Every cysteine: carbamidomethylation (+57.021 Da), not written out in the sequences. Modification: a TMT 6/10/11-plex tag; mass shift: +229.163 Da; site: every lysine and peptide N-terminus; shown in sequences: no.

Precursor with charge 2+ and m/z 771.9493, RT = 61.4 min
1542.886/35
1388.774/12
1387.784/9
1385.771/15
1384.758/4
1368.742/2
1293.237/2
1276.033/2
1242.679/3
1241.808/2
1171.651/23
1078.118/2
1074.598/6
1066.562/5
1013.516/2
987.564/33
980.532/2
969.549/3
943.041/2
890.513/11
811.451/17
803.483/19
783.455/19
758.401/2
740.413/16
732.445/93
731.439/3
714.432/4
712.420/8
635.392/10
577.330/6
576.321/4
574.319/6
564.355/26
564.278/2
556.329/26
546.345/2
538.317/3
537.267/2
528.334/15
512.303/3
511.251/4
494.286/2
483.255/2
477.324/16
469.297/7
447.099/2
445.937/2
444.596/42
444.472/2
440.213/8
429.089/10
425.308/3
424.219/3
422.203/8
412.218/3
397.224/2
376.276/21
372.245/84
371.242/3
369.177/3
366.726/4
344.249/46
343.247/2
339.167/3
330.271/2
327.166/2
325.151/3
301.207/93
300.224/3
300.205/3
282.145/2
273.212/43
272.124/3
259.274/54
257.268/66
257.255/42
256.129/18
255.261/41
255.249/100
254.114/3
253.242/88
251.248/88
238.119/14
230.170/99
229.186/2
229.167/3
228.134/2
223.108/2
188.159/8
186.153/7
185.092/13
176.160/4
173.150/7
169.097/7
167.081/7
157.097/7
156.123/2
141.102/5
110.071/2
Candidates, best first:
#1 AAPSPSAPASTK (99%)
PTMs: only the fixed ones | Calculated mass: 1541.8819 Da | Explained intensity: 53% | Cleavages seen: 11 of 11 | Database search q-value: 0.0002
Ion assignments:
tag ion	230.170
int APS-H2O	238.119
int SPS-H2O	254.114
int APS	256.129
int SPS	272.124
a1	273.212
int PSP	282.145
b1	301.207
int SAPA	327.166
a2	344.249
int PSPS	369.177
b2	372.245
y1	376.276
int PSAPA	424.219
int PSPSA	440.213
b3	469.297
y2	477.324
y8^2+	494.286
int PSAPAS	511.251
a4	528.334
int PSPSAP	537.267
b4-H2O	538.317
y3-H2O	546.345
b4	556.329
y3	564.355
y4	635.392
a6	712.420
y5-H2O	714.432
y5	732.445
b6	740.413
a7	783.455
y6	803.483
b7	811.451
y7	890.513
y8-H2O	969.549
y8	987.564
y9	1074.598
y10	1171.651
y11	1242.679
precursor	1542.886

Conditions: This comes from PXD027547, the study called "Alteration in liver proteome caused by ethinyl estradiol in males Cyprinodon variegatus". Taxonomy: Cyprinodon variegatus. Recorded for this sample: run type: fraction series; material: liver; sex: male; TMT mix: 5 ethinyl estradiol 100 ng/L pools and 5 solvent control (DMSO) pools; time: 7 days exposure. The proteins had been digested by trypsin. Mass spectrometer: LTQ Orbitrap Elite.